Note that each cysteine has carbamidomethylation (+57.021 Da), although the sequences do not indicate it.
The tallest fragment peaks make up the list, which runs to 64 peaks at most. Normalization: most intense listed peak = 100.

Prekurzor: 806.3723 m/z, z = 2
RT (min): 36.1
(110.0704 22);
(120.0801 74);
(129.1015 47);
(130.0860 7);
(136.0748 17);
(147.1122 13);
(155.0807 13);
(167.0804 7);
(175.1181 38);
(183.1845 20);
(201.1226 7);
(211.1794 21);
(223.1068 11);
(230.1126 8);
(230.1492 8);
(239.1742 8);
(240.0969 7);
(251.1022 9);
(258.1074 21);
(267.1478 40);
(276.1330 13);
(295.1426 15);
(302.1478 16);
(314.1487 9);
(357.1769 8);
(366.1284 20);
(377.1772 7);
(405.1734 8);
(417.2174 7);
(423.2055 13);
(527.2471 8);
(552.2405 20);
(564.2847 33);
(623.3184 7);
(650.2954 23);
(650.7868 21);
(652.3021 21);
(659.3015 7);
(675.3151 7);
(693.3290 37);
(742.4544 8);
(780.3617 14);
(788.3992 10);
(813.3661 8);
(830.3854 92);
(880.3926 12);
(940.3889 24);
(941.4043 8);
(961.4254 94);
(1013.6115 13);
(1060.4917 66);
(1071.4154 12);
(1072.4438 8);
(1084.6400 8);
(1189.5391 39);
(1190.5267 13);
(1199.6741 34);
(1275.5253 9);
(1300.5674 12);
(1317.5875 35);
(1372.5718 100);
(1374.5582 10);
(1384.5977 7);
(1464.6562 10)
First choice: FFQEVMHEFQNR - very strong
Molecular formula: C73H102N20O20S; Precursor error: +0.0 ppm; Explained intensity: 58%; Bonds covered: 10 of 11; Protein: GTPase IMAP family member 4 (Gimap4, Q99JY3); Organism: Mus musculus; Residues whose order the peaks leave open: Q10-N11
Fragment ions: 110.07 [immonium H], 120.08 [immonium F], 175.12 [y1], 230.11 [QE-CO internal], 240.10 [QE-H2O internal], 258.11 [QE internal], 267.15 [a2], 276.13 [FQ internal], 295.14 [b2], 357.18 [QEV internal], 405.17 [FQE internal], 417.22 [y3], 423.21 [b3], 552.24 [b4], 564.28 [y4], 650.30 [y10-H2O^2], 650.79 [y10-NH3^2], 659.30 [y10^2], 675.32 [y5-H2O], 693.33 [y5], 813.37 [y6-NH3], 830.39 [y6], 961.43 [y7], 1060.49 [y8], 1189.54 [y9], 1300.57 [y10-NH3], 1317.59 [y10], 1464.66 [y11]

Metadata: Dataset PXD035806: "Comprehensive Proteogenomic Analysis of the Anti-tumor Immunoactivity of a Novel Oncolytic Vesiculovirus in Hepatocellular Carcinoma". Sampled organism(s): Mus musculus. Sample details: extract: FFPE tissue, SDS lysis, FASP trypsin digestion. The peptides result from digestion with trypsin. Analysis was carried out on Orbitrap Exploris 480.